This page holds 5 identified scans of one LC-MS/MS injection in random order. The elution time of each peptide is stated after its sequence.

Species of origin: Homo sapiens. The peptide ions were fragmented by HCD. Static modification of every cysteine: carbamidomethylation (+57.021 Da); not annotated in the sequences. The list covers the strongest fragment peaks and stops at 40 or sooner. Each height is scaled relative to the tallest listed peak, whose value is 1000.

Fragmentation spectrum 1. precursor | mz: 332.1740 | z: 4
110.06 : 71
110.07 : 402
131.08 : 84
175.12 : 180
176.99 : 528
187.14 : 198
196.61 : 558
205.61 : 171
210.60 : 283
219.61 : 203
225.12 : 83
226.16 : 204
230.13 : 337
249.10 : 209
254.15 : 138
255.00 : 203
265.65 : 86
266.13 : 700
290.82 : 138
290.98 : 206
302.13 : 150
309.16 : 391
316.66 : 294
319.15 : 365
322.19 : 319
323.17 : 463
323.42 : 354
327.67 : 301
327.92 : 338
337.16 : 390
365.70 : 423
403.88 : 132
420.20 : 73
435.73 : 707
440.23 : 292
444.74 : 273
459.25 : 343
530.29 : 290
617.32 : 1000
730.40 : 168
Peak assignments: 175.12 is y1, 322.19 is y2, 459.25 is y3, 230.13 is y3²⁺, 530.29 is y4, 265.65 is y4²⁺, 617.32 is y5, 309.16 is y5²⁺, 730.40 is y6, 365.70 is y6²⁺, 444.74 is y8²⁺, 266.13 is b2, 337.16 is b3, 219.61 is b4²⁺, 435.73 is y8-H2O²⁺, 249.10 is b2-NH3, 319.15 is b3-H2O, 420.20 is b4-H2O, 210.60 is b4-H2O²⁺, 327.67 is prec-H2O⁴⁺, 110.07 is Imm-H, 327.92 is prec-H2O⁴⁺+i
Leading candidate: HQATGTLSAHFR (99%)
Retention time: 29.0 min

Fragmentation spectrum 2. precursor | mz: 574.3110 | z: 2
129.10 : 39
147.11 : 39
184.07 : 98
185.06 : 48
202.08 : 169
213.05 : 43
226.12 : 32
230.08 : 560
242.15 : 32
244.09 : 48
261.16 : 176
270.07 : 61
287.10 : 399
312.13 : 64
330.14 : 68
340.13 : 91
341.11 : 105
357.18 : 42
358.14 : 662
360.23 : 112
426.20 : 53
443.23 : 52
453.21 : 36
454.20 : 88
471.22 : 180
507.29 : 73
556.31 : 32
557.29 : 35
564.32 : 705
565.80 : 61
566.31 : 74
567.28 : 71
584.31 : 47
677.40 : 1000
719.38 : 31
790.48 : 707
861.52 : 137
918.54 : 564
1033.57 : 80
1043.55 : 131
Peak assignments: 147.11 is y1, 261.16 is y2, 360.23 is y3, 507.29 is y4, 564.32 is y5, 677.40 is y6, 790.48 is y7, 861.52 is y8, 918.54 is y9, 1033.57 is y10, 230.08 is b2, 287.10 is b3, 358.14 is b4, 471.22 is b5, 584.31 is b6, 129.10 is y1-H2O, 213.05 is b2-NH3, 270.07 is b3-NH3, 340.13 is b4-H2O, 341.11 is b4-NH3, 453.21 is b5-H2O, 454.20 is b5-NH3, 567.28 is b6-NH3, 202.08 is a2, 330.14 is a4, 443.23 is a5, 556.31 is a6, 565.80 is prec-NH3²⁺, 242.15 is int GAI, 244.09 is int DGA, 357.18 is int DGAI
Leading candidate: NDGAILGFVNK (99%)
Retention time: 47.3 min

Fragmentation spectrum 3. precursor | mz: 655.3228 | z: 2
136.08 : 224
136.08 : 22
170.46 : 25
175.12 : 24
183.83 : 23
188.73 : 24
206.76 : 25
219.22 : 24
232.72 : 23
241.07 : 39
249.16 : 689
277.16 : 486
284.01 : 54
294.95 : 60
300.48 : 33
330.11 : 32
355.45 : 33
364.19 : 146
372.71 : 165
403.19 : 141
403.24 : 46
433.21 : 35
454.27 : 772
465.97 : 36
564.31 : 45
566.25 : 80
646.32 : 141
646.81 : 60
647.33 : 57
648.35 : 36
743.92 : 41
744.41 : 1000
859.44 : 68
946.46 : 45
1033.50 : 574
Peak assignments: 175.12 is y1, 744.41 is y6, 372.71 is y6²⁺, 859.44 is y7, 946.46 is y8, 1033.50 is y9, 277.16 is b2, 364.19 is b3, 566.25 is b5, 433.21 is b4-H2O, 249.16 is a2, 646.32 is prec-H2O²⁺, 646.81 is prec-NH3²⁺, 136.08 is Imm-Y
Leading candidate: IYSSDPPFEVR (90%)
Retention time: 42.0 min

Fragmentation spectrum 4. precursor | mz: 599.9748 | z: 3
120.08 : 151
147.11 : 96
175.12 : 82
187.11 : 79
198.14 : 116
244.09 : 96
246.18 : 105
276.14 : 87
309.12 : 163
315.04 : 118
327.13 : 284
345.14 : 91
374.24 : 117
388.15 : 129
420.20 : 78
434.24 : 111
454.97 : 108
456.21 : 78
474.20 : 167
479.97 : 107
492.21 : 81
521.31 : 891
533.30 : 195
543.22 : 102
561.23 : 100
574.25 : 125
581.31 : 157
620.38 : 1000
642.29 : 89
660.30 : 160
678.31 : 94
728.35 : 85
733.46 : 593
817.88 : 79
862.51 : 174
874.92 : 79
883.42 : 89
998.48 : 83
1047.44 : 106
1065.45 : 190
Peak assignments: 147.11 is y1, 246.18 is y2, 374.24 is y3, 521.31 is y4, 620.38 is y5, 733.46 is y6, 862.51 is y7, 345.14 is b3, 492.21 is b4, 678.31 is b6, 1065.45 is b10, 327.13 is b3-H2O, 474.20 is b4-H2O, 561.23 is b5-H2O, 660.30 is b6-H2O, 1047.44 is b10-H2O, 187.11 is int SV, 244.09 is int NE, 276.14 is int QF, 388.15 is int GSNE, 120.08 is Imm-F
Leading candidate: ESQFSVGSNELVFQVK (99%)
Retention time: 52.4 min

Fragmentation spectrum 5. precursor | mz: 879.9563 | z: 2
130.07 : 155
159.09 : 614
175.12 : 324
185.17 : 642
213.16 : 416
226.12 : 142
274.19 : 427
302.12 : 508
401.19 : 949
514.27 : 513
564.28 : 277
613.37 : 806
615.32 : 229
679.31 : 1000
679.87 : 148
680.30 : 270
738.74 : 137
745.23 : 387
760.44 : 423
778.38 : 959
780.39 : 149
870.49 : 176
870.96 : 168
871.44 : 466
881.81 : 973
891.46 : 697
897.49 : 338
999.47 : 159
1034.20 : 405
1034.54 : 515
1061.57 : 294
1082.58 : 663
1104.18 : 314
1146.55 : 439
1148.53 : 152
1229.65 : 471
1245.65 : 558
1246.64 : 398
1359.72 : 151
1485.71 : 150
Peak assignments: 175.12 is y1, 274.19 is y2, 613.37 is y5, 760.44 is y6, 897.49 is y7, 1082.58 is y9, 1245.65 is y10, 679.87 is y11²⁺, 302.12 is b2, 401.19 is b3, 514.27 is b4, 999.47 is b8, 1146.55 is b9, 1485.71 is b12, 870.96 is prec-H2O²⁺, 871.44 is prec-NH3²⁺, 185.17 is int VL-CO, 213.16 is int VL
Leading candidate: (ac)-MQVLYGQHFPIEVR (99%)
Retention time: 63.6 min